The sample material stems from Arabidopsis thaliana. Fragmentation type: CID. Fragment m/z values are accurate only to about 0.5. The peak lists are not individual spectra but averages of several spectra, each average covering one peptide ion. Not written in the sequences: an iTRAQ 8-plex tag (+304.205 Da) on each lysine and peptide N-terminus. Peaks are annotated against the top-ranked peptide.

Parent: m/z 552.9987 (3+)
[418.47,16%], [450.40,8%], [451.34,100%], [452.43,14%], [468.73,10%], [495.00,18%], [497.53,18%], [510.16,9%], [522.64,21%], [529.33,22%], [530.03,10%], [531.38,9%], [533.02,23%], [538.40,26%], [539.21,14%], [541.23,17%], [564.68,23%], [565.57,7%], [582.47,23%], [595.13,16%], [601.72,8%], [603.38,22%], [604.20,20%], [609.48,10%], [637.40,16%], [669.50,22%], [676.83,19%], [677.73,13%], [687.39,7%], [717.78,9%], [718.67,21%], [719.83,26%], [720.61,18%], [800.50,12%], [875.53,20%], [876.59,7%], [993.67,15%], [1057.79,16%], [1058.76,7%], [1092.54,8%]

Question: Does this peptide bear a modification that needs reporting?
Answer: No, none to report.

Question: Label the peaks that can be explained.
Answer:
m/z 451.34: y1 +K
m/z 582.47: y2 +M
m/z 669.50: y3 +S
m/z 418.47: b1 +I
m/z 531.38: b2 +L
m/z 875.53: b6
m/z 495.00: b7(2+) +L
m/z 538.40: b8(2+) +S
m/z 595.13: b9-18(2+)
m/z 452.43: y1 iso1
m/z 876.59: b6 iso1

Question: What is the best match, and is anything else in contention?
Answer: ILGTGELSMK
Confidence: very high, 99%

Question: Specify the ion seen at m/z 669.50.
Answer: m/z 669.50, ion y3, the last 3 residues (SMK), charge 1+.